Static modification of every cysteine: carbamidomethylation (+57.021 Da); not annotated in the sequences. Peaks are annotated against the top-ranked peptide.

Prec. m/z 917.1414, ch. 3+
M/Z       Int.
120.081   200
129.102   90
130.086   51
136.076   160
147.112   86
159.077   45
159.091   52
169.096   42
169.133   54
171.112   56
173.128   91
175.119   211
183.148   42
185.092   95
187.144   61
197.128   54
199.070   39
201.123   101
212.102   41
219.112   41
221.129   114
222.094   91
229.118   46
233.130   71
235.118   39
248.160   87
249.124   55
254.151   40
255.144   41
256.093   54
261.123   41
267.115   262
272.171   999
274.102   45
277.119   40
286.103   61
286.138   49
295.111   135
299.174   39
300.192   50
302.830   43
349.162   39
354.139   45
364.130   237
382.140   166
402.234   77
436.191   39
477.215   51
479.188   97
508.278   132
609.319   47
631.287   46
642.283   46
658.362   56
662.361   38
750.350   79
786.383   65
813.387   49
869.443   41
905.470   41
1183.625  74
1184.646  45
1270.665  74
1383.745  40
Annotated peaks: 147.112 y1 | 248.160 y2 | 508.278 y4 | 609.319 y5 | 1183.625 y10 | 1270.665 y11 | 1383.745 y12 | 1184.646 y22++ | 295.111 b2 | 382.140 b3 | 129.102 y1-H2O | 130.086 y1-NH3 | 364.130 b3-H2O | 477.215 b4-H2O | 267.115 a2 | 256.093 int. ASD-H2O | 274.102 int. ASD | 286.138 int. LDG | 300.192 int. SIV | 349.162 int. PNH | 436.191 int. SPNH | 136.076 Y immonium
Top hit: MYSIVASDLDGTLLSPNHLLTPYTK [90%]
PTMs: none
Elemental formula: C124H197N29O39S
Error: -0.7 ppm
Matched intensity: 36%
Bonds covered: 9 of 24
Protein match: Haloacid dehalogenase-like hydrolase (PMI3347, B4F1Y8)
Position in protein: 1-25
Protein's organism: Proteus mirabilis
Order not fixed by the main ion series: M1-Y2, I4-L13, P16-L20, P22-Y23

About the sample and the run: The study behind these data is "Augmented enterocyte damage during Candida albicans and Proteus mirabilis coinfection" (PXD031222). The study covers Candida albicans and Proteus mirabilis HI4320. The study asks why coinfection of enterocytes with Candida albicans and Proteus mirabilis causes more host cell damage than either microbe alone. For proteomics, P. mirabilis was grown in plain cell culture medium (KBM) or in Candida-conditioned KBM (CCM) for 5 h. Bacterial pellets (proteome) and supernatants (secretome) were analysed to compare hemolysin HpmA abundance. Recorded for this sample: strain: HI4320; medium: KBM cell culture medium; treatment: none (unconditioned medium); time: 5 h. Protein digestion was performed with trypsin. Acquisition instrument: Q Exactive HF.